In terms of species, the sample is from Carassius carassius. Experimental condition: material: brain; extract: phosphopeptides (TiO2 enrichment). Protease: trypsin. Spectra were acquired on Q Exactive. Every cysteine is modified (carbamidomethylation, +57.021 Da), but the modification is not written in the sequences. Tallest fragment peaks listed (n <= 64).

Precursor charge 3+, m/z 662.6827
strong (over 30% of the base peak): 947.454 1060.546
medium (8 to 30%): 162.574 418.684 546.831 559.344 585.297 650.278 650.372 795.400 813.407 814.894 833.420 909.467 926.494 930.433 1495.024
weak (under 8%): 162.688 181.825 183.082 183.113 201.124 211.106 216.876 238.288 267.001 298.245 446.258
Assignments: 947.454 (y8); 1060.546 (y9); 795.400 (b7-H2O); 813.407 (b7); 930.433 (y8-NH3); 833.420 (y7); 926.494 (b8); 909.467 (b8-NH3); 559.344 (y5); 446.258 (y4); 201.124 (a2); 211.106 (b2-H2O)
Possible peptides:
* EVDKVNQIINNCIDALK, 90%
Intensity explained: 66%
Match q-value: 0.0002
Measured neutral mass: 1985.026 Da
Order not shown by the fragments: E1-Q7, N11-C12, D14-K17